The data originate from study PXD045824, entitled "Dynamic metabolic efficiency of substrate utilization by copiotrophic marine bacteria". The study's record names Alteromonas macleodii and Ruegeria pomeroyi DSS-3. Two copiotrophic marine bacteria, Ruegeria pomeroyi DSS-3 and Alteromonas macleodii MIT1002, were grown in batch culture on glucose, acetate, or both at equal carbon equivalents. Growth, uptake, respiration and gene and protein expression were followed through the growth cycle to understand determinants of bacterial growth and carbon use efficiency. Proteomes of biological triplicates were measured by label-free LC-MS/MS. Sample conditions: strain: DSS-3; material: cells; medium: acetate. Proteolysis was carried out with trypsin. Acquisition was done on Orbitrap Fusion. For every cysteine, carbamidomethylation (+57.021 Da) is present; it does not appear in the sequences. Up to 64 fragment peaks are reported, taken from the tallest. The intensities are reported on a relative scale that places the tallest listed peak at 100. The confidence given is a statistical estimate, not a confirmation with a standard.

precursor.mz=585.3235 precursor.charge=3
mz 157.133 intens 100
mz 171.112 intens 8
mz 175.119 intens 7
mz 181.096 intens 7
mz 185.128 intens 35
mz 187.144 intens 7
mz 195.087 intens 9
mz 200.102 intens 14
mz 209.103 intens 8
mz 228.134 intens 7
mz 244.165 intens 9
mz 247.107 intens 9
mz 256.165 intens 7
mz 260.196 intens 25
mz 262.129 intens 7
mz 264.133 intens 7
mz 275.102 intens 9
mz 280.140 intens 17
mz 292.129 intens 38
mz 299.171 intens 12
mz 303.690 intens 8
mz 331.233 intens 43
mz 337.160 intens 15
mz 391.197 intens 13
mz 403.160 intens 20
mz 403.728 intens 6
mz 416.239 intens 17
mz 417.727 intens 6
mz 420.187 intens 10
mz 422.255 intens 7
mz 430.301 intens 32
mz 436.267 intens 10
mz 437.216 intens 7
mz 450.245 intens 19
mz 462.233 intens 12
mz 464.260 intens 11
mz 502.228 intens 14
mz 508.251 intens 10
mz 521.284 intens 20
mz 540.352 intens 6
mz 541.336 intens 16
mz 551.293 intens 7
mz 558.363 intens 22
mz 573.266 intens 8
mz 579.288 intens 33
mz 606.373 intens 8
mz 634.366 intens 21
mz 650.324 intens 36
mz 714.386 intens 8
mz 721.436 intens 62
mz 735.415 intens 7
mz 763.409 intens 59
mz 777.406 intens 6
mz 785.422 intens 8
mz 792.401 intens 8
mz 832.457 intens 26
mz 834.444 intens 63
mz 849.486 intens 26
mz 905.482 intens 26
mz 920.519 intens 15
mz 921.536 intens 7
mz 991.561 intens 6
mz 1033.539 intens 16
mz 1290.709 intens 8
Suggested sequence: AIAAHGLEAAQYQVALK
Posterior probability: 0.99
Theoretical neutral mass: 1752.9523 Da | Precursor error: -2.0 ppm | Intensity explained: 71% | Bond coverage: 14 of 16 | Source protein: SPFH domain/band 7 family protein (SPO2617, Q5LQ79) | Neutral mass: 1752.949 Da | Residues the ladder does not order: A1-I2, L16-K17
Peak annotations:
mz 157.133 intens 100 [a2]
mz 171.112 intens 8 [internal GL]
mz 175.119 intens 7 [?]
mz 181.096 intens 7 [?]
mz 185.128 intens 35 [b2]
mz 187.144 intens 7 [?]
mz 195.087 intens 9 [internal HG]
mz 200.102 intens 14 [internal AQ]
mz 209.103 intens 8 [internal AH]
mz 228.134 intens 7 [internal QV]
mz 244.165 intens 9 [?]
mz 247.107 intens 9 [?]
mz 256.165 intens 7 [b3]
mz 260.196 intens 25 [y2]
mz 262.129 intens 7 [?]
mz 264.133 intens 7 [internal QY-28]
mz 275.102 intens 9 [?]
mz 280.140 intens 17 [internal AAH]
mz 292.129 intens 38 [internal QY]
mz 299.171 intens 12 [internal QVA]
mz 303.690 intens 8 [?]
mz 331.233 intens 43 [y3]
mz 337.160 intens 15 [internal AAHG]
mz 391.197 intens 13 [internal YQV]
mz 403.160 intens 20 [?]
mz 403.728 intens 6 [?]
mz 416.239 intens 17 [?]
mz 417.727 intens 6 [b9^2]
mz 420.187 intens 10 [internal QYQ]
mz 422.255 intens 7 [?]
mz 430.301 intens 32 [y4]
mz 436.267 intens 10 [a5]
mz 437.216 intens 7 [internal HGLE]
mz 450.245 intens 19 [?]
mz 462.233 intens 12 [internal YQVA]
mz 464.260 intens 11 [b5]
mz 502.228 intens 14 [?]
mz 508.251 intens 10 [?]
mz 521.284 intens 20 [b6]
mz 540.352 intens 6 [?]
mz 541.336 intens 16 [y5-17]
mz 551.293 intens 7 [?]
mz 558.363 intens 22 [y5]
mz 573.266 intens 8 [?]
mz 579.288 intens 33 [?]
mz 606.373 intens 8 [a7]
mz 634.366 intens 21 [b7]
mz 650.324 intens 36 [?]
mz 714.386 intens 8 [y13^2]
mz 721.436 intens 62 [?]
mz 735.415 intens 7 [a8]
mz 763.409 intens 59 [b8]
mz 777.406 intens 6 [?]
mz 785.422 intens 8 [y15^2]
mz 792.401 intens 8 [?]
mz 832.457 intens 26 [y7-17]
mz 834.444 intens 63 [b9]
mz 849.486 intens 26 [y7]
mz 905.482 intens 26 [b10]
mz 920.519 intens 15 [y8]
mz 921.536 intens 7 [?]
mz 991.561 intens 6 [y9]
mz 1033.539 intens 16 [b11]
mz 1290.709 intens 8 [y12]